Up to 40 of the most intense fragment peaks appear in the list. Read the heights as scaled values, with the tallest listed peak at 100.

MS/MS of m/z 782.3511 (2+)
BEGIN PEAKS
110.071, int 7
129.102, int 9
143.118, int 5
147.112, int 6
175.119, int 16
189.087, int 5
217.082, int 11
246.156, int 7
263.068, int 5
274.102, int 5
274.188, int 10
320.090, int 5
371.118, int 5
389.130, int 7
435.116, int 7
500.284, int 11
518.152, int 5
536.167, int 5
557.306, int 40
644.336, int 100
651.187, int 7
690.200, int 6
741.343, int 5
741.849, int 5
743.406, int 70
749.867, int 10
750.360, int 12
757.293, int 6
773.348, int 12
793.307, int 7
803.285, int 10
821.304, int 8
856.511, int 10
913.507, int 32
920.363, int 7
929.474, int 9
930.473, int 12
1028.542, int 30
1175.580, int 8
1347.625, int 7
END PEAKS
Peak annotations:
ion	m/z
y1 +R	175.119
y2 +V	274.188
y4 +PE	500.284
y5 +G	557.306
y6 +S	644.336
y7 +V	743.406
y9 +GL	913.507
y10 +D	1028.542
y11 +M(+15.99)	1175.580
y13 +GD	1347.625
b2 +TD	217.082
b3 +G	274.102
b4 +D	389.130
b5 +M(+15.99)	536.167
b6 +D	651.187
b8 +GL	821.304
b9 +V	920.363
b4-H2O	371.118
b5-H2O	518.152
b7-H2O	690.200
b8-H2O	803.285
a2	189.087
a8	793.307
precursor-H2O^2	773.348
internal DM(+15.99)	263.068
internal GDM(+15.99)	320.090
internal DGDM(+15.99)	435.116
Leading candidate: TDGDM(+15.99)DGLVSGPEVR (prob. 0.99)
Modified residues: oxidation on M5 | Formula: C62H102N18O27S | Calculated monoisotopic mass: 1562.6883 Da | Precursor mass error: -0.4 ppm | Cleavages seen: 11 of 14 | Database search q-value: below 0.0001 | Order taken from the database: T1-D2, G7-L8, P12-E13

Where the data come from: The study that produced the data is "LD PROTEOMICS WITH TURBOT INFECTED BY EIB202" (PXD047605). Source organism: Scophthalmus maximus. The sample: material: liver lipid droplets; time: 48 hours post-injection; treatment: PBS injection (control). Proteolysis: trypsin. Tandem mass spectra were obtained on Q Exactive HF by means of HCD fragmentation.